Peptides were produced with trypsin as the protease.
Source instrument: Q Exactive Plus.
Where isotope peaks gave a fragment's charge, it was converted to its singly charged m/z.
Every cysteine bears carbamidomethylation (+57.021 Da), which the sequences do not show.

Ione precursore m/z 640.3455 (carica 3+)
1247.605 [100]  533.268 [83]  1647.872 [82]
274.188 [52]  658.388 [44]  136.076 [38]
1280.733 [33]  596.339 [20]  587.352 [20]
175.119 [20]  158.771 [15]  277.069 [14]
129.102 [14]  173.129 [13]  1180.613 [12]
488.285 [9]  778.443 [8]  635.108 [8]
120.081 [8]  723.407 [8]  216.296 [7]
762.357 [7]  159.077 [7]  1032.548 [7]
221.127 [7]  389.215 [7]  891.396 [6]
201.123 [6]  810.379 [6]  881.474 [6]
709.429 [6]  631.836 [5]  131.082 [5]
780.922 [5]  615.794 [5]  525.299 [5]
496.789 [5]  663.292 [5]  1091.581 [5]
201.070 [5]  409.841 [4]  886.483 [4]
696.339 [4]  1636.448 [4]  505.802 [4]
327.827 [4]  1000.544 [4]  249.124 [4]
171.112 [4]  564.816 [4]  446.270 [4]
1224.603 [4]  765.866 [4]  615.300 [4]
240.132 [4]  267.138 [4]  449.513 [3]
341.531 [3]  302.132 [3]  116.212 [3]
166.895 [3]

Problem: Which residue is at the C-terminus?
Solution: R, that is, arginine.

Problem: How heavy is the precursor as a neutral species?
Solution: M = (m/z − 1.00728) × 3 = 1918.015 Da.

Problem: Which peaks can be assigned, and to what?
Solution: 175.119 is y1, 274.188 is y2, 389.215 is y3, 488.285 is y4, 587.352 is y5, 658.388 is y6, 1000.544 is y9, 723.407 is y13^2, 780.922 is y14^2, 1647.872 is y15, 159.077 is b2, 131.082 is a2, 120.081 is Imm-F

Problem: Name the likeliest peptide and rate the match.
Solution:
* TGISDVFAKNDLAVVDVR [99%]

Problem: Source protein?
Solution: Nucleolin (NCL, P19338), residues 325 to 342.